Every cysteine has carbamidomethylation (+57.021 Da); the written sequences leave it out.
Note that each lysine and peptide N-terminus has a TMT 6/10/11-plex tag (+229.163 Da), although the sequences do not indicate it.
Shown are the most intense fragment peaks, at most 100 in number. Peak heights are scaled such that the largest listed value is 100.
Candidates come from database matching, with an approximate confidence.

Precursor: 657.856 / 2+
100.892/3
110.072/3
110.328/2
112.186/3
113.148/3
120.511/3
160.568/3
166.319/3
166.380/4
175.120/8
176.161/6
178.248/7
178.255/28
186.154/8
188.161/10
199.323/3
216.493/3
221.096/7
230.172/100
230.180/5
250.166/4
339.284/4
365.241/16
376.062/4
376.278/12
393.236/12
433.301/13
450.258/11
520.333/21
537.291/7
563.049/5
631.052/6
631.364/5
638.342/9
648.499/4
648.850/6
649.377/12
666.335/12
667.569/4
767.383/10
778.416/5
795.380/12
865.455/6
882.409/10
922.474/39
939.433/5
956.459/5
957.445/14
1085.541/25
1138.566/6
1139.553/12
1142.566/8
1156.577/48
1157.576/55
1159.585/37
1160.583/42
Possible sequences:
1) YGSEESGK (confident, 99%)
PTMs: only the fixed ones
Formula: C51[13C]8H93N11[15N]2O20
Protein match: Transcription antitermination protein NusB (nusB, B8FQ61)
Organism: Desulfitobacterium hafniense
Measured neutral mass: 1313.697 Da
Order taken from the database: none
Peak labels: y1+ = 376.278, y2+ = 433.301, y3+ = 520.333, y4+ = 649.377, y5+ = 778.416, y6+ = 865.455, y7+ = 922.474, b1+ = 393.236, b2+ = 450.258, b3+ = 537.291, b4+ = 666.335, b5+ = 795.380, b6+ = 882.409, b7+ = 939.433, y4-H2O+ = 631.364, a1+ = 365.241, a4+ = 638.342, a5+ = 767.383, p-H2O++ = 648.850, cleaved tag = 230.172

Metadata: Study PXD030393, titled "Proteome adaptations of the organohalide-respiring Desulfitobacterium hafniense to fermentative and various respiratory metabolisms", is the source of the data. Sampled organism(s): Desulfitobacterium hafniense DCB-2. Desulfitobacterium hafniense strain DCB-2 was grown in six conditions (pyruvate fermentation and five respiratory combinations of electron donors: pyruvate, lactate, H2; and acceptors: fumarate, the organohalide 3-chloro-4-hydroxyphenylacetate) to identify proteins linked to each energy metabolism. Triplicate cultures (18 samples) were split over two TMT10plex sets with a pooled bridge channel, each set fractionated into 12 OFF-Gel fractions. Proteins were subjected to digestion with trypsin. The spectra come from Orbitrap Fusion Lumos, and fragmentation was by HCD.